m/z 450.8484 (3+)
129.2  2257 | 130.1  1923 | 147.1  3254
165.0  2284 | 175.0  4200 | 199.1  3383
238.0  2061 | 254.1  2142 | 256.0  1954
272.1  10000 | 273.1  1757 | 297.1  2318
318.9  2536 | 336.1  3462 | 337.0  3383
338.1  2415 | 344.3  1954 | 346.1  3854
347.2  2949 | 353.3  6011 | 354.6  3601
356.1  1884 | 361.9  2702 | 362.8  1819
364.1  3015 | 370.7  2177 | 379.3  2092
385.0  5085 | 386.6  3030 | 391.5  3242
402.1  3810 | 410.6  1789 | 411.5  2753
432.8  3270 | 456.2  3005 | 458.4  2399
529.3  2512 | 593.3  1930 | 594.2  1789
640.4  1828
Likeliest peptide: no reliable match
Precursor neutral mass: 1349.523 Da

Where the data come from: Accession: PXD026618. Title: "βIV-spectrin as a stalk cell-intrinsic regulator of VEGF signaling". The biological source of the sample is Mus musculus. Sample conditions: material: endothelial cells; extract: phosphopeptide enrichment, TiO2. The peptides were measured on Orbitrap Fusion Lumos. Expect fragment mass errors of up to 0.5 m/z.